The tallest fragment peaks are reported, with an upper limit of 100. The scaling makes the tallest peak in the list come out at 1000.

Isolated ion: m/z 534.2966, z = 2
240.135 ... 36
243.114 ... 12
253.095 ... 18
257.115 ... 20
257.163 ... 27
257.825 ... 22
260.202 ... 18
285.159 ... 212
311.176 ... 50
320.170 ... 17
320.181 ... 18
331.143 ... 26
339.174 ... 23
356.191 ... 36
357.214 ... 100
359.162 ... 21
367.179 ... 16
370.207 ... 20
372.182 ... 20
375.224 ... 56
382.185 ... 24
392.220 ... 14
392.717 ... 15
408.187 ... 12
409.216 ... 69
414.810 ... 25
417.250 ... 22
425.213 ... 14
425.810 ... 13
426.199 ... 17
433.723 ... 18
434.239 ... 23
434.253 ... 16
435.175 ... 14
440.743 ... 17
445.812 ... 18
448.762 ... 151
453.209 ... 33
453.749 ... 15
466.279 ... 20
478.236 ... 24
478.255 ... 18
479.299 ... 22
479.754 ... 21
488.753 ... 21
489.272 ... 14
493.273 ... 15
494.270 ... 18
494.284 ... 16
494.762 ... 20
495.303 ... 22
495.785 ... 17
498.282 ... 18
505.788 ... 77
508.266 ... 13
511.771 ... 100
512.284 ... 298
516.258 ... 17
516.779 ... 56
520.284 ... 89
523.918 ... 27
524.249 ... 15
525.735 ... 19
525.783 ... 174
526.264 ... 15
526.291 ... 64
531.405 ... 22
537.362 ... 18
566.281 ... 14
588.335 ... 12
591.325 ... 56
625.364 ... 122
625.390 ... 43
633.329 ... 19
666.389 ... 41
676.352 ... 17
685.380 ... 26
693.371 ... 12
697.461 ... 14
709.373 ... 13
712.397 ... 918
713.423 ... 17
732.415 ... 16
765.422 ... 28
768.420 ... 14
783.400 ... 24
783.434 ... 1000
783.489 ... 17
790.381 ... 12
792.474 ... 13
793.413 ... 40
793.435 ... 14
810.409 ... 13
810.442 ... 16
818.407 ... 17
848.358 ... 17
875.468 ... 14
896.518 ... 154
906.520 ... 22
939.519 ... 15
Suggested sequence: GNLASIHS(fo)LK - very likely, 90%
Mods: formylation on S8
Formula: C46H78N14O15
Monoisotopic mass: 1066.5771 Da
Precursor mass error: +1.4 ppm
Intensity explained: 67%
Bond coverage: 8 of 9
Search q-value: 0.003
Source protein: PRG3 protein (PRG3, A4IFV9)
Taxon: Bos taurus
Neutral mass: 1066.579 Da
Marked peaks:
m/z 260.202: y2
m/z 375.224: y3
m/z 512.284: y4
m/z 625.364: y5
m/z 712.397: y6
m/z 783.434: y7
m/z 392.220: y7 2+
m/z 896.518: y8
m/z 448.762: y8 2+
m/z 505.788: y9 2+
m/z 285.159: b3
m/z 356.191: b4
m/z 693.371: b7
m/z 357.214: y3-H2O
m/z 494.270: y4-H2O
m/z 765.422: y7-H2O
m/z 425.213: b5-H2O
m/z 426.199: b5-NH3
m/z 676.352: b7-NH3
m/z 790.381: b8-H2O
m/z 257.163: a3
m/z 525.783: precursor-NH3 2+
m/z 253.095: int. HS(fo)
m/z 409.216: int. ASIH
m/z 453.209: int. SIHS(fo)

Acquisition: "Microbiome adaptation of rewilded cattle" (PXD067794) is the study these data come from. The origin of the sample is Bos taurus. Recorded for this sample: material: feces; setting: rewilded free-ranging herd, forest and coastal foraging; extract: microbial cell protein, in-gel tryptic digest. Enzymatic digestion was performed using trypsin. Instrument = timsTOF Pro.